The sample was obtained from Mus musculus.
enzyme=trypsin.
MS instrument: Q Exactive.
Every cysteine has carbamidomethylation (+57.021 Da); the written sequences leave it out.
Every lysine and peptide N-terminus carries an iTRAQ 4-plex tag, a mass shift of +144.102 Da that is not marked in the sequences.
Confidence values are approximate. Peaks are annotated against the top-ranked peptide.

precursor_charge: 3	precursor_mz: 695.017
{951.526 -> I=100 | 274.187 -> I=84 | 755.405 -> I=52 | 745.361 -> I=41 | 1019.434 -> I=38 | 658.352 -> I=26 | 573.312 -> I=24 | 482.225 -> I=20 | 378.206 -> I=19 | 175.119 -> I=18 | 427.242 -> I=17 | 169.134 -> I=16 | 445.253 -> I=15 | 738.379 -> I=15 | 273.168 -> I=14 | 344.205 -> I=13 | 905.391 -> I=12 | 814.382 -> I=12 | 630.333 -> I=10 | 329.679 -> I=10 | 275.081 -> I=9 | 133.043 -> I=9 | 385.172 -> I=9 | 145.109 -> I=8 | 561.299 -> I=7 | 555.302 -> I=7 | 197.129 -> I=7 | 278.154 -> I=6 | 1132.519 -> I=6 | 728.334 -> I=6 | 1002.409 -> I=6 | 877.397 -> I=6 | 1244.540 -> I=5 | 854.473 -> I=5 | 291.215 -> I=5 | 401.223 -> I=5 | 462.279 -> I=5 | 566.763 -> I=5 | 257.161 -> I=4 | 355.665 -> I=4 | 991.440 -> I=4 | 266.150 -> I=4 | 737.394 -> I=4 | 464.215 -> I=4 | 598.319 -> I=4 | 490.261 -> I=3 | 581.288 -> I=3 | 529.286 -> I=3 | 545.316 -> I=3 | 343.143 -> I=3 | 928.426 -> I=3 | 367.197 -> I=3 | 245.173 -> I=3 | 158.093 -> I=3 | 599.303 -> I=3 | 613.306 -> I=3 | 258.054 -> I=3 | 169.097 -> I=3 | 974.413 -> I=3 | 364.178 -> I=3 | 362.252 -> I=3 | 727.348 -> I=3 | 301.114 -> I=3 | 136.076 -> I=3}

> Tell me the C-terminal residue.
Arginine, written R.

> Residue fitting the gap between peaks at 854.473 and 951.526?
Measured gap 97.053 versus residue mass 97.053: a match to proline (P).

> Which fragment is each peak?
175.119 y1 | 274.187 y2 | 490.261 y4 | 561.299 y5 | 658.352 y6 | 329.679 y6^2 | 755.405 y7 | 378.206 y7^2 | 854.473 y8 | 951.526 y9 | 273.168 b1 | 344.205 b2 | 445.253 b3 | 573.312 b4 | 630.333 b5 | 745.361 b6 | 905.391 b7 | 1019.434 b8 | 1132.519 b9 | 158.093 y1-NH3 | 257.161 y2-NH3 | 737.394 y7-H2O | 738.379 y7-NH3 | 427.242 b3-H2O | 555.302 b4-H2O | 613.306 b5-NH3 | 728.334 b6-NH3 | 1002.409 b8-NH3 | 245.173 a1 | 545.316 a4 | 877.397 a7 | 991.440 a8 | 169.097 int(PA) | 169.134 int(PV-CO) | 197.129 int(PV) | 266.150 int(PPA) | 275.081 int(CN) | 301.114 int(QGD) | 367.197 int(PPAT) | 385.172 int(PATD) | 482.225 int(PPATD) | 133.043 imm C(cam) | 145.109 whole tag

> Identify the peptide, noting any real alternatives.
QATQGDCNIPVPPATDVR (near certain, 99%)